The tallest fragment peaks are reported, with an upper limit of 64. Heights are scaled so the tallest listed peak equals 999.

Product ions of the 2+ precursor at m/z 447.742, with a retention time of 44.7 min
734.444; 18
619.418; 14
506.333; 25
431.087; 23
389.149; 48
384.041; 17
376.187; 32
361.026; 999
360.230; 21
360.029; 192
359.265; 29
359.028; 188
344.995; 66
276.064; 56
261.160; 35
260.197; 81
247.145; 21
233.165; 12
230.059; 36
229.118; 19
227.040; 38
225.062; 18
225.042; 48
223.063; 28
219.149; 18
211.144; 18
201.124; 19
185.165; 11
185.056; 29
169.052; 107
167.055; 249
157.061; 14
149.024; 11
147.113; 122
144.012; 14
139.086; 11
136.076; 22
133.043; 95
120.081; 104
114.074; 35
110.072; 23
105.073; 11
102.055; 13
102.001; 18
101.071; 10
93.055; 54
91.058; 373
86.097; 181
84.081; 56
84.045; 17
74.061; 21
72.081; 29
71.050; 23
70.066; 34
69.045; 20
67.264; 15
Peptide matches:
  C(+57.02)N(+0.98)LFVLK (0.90)
Elemental formula: C41H67N9O11S
Matched intensity: 24%
Cleavages seen: 6 of 6
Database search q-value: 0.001
Residues whose order the peaks leave open: none
Marked peaks:
- 72.081: imm V
- 84.081: imm K-NH3
- 86.097: imm L/I
- 120.081: imm F
- 133.043: a1
- 147.113: y1
- 260.197: y2
- 276.064: b2
- 359.265: y3
- 360.230: internal LFV
- 376.187: internal N(+0.98)LF
- 389.149: b3
- 506.333: y4
- 619.418: y5
- 734.444: y6

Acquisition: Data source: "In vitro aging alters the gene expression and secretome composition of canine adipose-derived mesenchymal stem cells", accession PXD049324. Sample organism: Canis lupus familiaris. The sample: strain: adipose-derived mesenchymal stem cells; material: secretome (conditioned culture medium); health: healthy donor; medium: serum-free DMEM low glucose, 48 h; extract: TCA/deoxycholate protein precipitation, trypsin digest. Digestion was done with trypsin. The peptides were measured on Q Exactive Plus.